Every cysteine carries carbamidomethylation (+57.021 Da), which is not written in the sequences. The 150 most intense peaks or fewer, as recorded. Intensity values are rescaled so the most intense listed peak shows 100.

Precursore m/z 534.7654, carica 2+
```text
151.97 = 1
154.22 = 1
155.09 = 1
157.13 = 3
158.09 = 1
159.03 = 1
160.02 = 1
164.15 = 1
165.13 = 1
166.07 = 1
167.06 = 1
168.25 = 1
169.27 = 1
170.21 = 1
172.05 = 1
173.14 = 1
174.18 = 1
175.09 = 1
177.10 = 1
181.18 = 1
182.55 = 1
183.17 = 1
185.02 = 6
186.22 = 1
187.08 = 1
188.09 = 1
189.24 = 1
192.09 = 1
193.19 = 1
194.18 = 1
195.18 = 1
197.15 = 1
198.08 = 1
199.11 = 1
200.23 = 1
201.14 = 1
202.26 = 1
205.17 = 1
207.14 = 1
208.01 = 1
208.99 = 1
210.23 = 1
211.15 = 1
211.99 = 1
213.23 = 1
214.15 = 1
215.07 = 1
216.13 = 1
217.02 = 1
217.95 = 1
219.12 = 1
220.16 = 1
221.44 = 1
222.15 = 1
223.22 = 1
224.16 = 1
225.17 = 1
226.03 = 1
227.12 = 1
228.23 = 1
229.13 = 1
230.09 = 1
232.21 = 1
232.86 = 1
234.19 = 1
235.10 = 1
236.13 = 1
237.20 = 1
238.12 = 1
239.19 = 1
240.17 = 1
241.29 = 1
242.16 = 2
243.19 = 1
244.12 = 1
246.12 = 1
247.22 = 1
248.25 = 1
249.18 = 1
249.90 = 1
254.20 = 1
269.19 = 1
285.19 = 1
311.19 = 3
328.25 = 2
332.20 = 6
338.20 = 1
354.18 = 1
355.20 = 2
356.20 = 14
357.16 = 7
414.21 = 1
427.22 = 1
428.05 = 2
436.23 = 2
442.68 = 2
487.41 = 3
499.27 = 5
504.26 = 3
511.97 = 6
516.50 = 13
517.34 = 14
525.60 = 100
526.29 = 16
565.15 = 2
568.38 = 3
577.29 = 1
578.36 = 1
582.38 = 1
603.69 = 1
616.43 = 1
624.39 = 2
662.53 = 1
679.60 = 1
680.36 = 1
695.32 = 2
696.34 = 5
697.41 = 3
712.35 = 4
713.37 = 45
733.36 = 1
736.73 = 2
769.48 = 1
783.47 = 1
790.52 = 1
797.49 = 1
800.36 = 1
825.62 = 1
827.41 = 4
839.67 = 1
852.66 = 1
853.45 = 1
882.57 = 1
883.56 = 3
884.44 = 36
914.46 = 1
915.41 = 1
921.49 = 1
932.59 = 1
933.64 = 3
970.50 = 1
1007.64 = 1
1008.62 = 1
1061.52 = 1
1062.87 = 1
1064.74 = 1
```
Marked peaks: 487.41: y4; 713.37: y6 +PE; 827.41: y7 +N; 884.44: y8 +G; 442.68: y8^2; 499.27: y9^2 +L; 185.02: b2 +AL; 565.15: b6-NH3; 157.13: a2; 356.20: y3 or b4; 525.60: prec-H2O^2
Top hit: ALGNPEMSNK(+8.01) [high]
Mods: a heavy SILAC label on K10
Calculated mass: 1067.5161 Da
Precursor mass error: +0.1 ppm
Cleavages seen: 5 of 9
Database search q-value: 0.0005
From protein: ATP-dependent Clp protease ATP-binding subunit ClpC (clpC, Q99W78)
Measured neutral mass: 1067.516 Da

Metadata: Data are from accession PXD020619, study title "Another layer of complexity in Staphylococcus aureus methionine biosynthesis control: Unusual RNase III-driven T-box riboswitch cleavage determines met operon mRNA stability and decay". Taxon: Staphylococcus aureus subsp. aureus str. Newman. Experimental condition: strain: Newman; material: cells; medium: chemically defined medium without methionine; treatment: methionine addition after methionine deprivation; dose: 10 mM methionine. The digesting enzyme was trypsin. Low-resolution MS/MS; allow 0.5 m/z on fragment masses.